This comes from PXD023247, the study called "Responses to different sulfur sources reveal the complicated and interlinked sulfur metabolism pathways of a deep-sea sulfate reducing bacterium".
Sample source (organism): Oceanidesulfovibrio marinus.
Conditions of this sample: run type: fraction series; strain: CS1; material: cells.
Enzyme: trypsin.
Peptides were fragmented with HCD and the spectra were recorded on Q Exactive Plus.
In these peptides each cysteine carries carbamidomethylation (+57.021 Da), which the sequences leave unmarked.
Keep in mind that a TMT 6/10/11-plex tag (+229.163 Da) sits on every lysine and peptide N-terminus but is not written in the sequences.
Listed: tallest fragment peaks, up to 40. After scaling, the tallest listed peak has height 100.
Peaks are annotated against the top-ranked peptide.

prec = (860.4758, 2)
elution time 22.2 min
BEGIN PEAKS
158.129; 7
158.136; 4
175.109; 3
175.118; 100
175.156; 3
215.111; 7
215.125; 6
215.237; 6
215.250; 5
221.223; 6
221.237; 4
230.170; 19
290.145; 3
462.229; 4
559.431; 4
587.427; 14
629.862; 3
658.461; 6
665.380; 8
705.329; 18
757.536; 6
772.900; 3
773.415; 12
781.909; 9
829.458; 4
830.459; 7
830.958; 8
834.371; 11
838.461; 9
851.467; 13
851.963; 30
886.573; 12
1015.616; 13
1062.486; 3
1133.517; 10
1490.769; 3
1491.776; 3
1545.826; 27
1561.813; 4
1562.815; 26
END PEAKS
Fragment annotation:
175.118 y1+
230.170 tag ion
290.145 y2+
462.229 y4+
559.431 a1+
587.427 b1+
629.862 b7++
658.461 b2+
665.380 b8++
705.329 y6+
757.536 b3+
773.415 b10++
834.371 y7+
851.467 precursor-H2O++
851.963 precursor-NH3++
886.573 b4+
1015.616 b5+
1062.486 y9+
1133.517 y10+
1545.826 b10+
Suggested sequence: KAVEEGWATDR (0.99)
Molecular formula: C70[13C]8H124N18[15N]2O23; Monoisotopic mass: 1718.9357 Da; Explained intensity: 71%; Cleavages seen: 9 of 10; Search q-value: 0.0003; Protein match: ABC transporter substrate-binding protein (DQK91_15525, A0A6P1ZGX9); Location: 94-104; Observed mass: 1718.937 Da; Order not fixed by the main ion series: G6-W7